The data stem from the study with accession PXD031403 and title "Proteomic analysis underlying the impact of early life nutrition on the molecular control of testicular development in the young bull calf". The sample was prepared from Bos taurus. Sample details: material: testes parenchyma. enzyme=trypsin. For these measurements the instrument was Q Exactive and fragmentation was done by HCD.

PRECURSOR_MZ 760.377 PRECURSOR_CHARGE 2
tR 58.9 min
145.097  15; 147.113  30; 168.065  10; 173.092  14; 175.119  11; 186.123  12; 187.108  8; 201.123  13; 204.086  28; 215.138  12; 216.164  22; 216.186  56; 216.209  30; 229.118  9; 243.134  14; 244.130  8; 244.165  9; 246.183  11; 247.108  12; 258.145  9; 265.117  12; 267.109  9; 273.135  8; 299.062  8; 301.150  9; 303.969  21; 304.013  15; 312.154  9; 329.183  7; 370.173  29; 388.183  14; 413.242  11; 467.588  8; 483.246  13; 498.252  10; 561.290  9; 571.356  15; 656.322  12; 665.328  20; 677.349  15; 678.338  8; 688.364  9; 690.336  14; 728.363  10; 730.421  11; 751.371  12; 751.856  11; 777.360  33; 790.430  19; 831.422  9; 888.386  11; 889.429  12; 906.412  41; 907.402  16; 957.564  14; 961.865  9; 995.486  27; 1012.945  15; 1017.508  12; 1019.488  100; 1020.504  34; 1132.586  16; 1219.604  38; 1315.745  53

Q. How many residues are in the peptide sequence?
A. Its length is 14 residues.

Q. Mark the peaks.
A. 145.097 is a2; 147.113 is y1; 173.092 is b2; 246.183 is y2; 301.150 is b3; 329.183 is internal QSI; 370.173 is b4-H2O; 388.183 is b4; 561.290 is y5; 665.328 is y12-H2O²⁺; 690.336 is y6; 751.371 is prec-H2O²⁺; 751.856 is prec-NH3²⁺; 777.360 is y7; 888.386 is y8-H2O; 906.412 is y8; 1019.488 is y9; 1132.586 is y10; 1219.604 is y11

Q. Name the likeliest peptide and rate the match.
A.
  TAQSILESEAEDVK (very high, 99%)

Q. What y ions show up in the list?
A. y1, y2, y5, y6, y7, y8, y9, y10 and y11.

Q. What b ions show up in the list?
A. b2, b3 and b4.

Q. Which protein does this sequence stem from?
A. Ribonuclease H2 subunit A (RNASEH2A, Q2TBT5), residues 241 to 254.

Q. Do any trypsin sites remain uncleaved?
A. Zero missed sites.